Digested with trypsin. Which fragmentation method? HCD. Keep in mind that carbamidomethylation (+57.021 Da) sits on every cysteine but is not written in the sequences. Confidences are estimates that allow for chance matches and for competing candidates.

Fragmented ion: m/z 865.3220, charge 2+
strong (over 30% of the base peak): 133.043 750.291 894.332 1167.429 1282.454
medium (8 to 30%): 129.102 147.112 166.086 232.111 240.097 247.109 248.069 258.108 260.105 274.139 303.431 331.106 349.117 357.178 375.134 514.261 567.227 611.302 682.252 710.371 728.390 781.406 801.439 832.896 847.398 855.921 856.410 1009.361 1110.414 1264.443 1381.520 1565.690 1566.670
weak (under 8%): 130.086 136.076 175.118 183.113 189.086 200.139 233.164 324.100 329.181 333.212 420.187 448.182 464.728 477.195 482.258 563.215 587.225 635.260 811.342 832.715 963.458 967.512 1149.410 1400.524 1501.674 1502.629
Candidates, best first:
1) TSCVN[Deamidated]GTDPDDCMEK (prob. 0.99)
Mods: deamidation on N5
Molecular formula: C65H104N18O31S3
Theoretical neutral mass: 1728.6277 Da
Error: +1.0 ppm
Matched intensity: 57%
Cleavages seen: 10 of 14
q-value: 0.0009
Precursor neutral mass: 1728.629 Da
Residues the ladder does not order: T1-S2, P9-D10, C12-E14
Annotation:
y1-18 129.102
y1-17 130.086
Imm-C(cam) 133.043
y1 147.112
b2 189.086
internal CV-28 232.111
internal SC 248.069
internal CV 260.105
b3-18 331.106
b3 349.117
internal CVN[Deamidated] 375.134
a4 420.187
b4 448.182
b5 563.215
y4 567.227
y5 682.252
y7 894.332
y8 1009.361
y9 1110.414
y10-18 1149.410
y10 1167.429
y11-18 1264.443
y11 1282.454
y12 1381.520